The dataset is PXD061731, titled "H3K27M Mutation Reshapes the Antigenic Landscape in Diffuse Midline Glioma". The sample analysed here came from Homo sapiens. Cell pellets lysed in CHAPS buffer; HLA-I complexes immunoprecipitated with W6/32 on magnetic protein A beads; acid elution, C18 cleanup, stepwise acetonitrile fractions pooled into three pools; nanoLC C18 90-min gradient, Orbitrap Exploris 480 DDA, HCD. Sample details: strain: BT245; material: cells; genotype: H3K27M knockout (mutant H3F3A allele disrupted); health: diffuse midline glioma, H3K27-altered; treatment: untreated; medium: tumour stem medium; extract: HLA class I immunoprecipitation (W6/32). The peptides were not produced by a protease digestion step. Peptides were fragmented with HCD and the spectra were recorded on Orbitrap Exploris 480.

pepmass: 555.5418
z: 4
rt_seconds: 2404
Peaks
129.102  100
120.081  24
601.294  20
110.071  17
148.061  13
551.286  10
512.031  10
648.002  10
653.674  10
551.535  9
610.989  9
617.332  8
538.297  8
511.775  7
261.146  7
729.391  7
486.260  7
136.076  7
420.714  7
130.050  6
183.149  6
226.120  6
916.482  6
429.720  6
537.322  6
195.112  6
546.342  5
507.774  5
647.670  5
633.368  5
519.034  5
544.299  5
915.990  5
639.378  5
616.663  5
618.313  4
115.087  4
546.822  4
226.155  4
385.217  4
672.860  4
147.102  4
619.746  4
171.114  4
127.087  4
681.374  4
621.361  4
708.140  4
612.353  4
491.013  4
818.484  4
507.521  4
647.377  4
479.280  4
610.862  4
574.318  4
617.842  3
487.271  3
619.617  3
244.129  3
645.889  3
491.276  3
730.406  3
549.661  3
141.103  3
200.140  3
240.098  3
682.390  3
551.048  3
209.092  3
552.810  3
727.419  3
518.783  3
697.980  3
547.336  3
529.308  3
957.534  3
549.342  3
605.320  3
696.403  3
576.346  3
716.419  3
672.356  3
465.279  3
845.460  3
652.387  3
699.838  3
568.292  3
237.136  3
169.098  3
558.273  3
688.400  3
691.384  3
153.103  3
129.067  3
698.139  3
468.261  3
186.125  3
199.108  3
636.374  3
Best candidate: REVTDKEQEFAARAAKQLE (almost certain)
Elemental formula: C94H155N29O33
Matched intensity: 32%
Species: Homo sapiens
Fragment matches: immonium F 120.081 | b5 601.294 | y1 148.061 | prec-NH3++++ 551.286 | b17+++ 653.674 | prec-NH3++++ isotope 551.535 | b16+++ 610.989 | y11++ 617.332 | y2 261.146 | b6 729.391 | b4 486.260 | b7-H2O++ 420.714 | y1-H2O 130.050 | b7++ 429.720 | y10-NH3++ 544.299 | b16++ 915.990 | b3 385.217 | y12-NH3++ 672.860 | y12++ 681.374 | y9++ 479.280 | prec-H2O++++ 551.048 | y10++ 552.810 | y9 957.534 | y12-H2O++ 672.356 | b15+++ 568.292 | b9++ 558.273 | b4-H2O 468.261